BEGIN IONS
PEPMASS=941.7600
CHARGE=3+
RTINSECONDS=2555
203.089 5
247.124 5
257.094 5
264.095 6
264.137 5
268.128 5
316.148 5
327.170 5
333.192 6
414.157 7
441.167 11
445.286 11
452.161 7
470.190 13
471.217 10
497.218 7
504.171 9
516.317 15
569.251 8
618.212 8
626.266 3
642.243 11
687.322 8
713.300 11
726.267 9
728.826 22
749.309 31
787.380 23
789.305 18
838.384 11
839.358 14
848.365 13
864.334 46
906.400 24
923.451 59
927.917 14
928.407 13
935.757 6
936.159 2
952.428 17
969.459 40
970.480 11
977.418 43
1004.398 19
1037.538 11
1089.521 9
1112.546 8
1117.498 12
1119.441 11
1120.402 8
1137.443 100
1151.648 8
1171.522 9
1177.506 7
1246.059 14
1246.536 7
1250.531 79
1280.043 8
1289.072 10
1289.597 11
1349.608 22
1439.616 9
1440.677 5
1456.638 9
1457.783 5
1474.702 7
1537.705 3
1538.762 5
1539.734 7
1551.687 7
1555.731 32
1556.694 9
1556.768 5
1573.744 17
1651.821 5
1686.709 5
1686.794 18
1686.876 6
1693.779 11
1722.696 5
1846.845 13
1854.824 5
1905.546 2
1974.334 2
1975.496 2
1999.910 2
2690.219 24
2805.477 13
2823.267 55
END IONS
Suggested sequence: GGNPDSNTLISDTTTVIC[+57.0215]LDDYHSLD (confident)
Elemental formula: C117H183N31O48S | Monoisotopic mass: 2822.2552 Da | Mass error: +1.0 ppm | Protein: Phosphoribulokinase, chloroplastic (At1g32060, P25697) | Location: 83-108 | Protein's organism: Arabidopsis thaliana | Observed mass: 2822.258 Da | Cleavage: one end was not made by the enzyme | Order not fixed by the main ion series: G1-D5, S6-N7, T8-I10, S11-D12, D21-Y22, H23-S24
Peak annotations: 247.124 = y2, 316.148 = y3-H2O, 414.157 = NPDS internal, 441.167 = b5, 471.217 = y4, 504.171 = C[+57.0215]LDD internal, 642.243 = b7, 726.267 = b8-NH3, 749.309 = y6, 838.384 = b9-H2O, 839.358 = b9-NH3, 864.334 = y7, 927.917 = y16 2+, 935.757 = parent-H2O 3+, 952.428 = b10-NH3, 969.459 = b10, 977.418 = y8, 1119.441 = y9-H2O, 1137.443 = y9, 1171.522 = b12, 1250.531 = y10, 1289.072 = b24 2+, 1289.597 = y23-NH3 2+, 1349.608 = y11, 1456.638 = b15-H2O, 1551.687 = y13, 1555.731 = b16-H2O, 1556.694 = b16-NH3, 1573.744 = b16, 1686.794 = b17, 1846.845 = b18, 1854.824 = y16, 2690.219 = b25, 2823.267 = parent

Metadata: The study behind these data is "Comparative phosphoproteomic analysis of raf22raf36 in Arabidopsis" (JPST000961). Sampled organism(s): Arabidopsis thaliana. The protease used was trypsin. Run on TripleTOF 5600.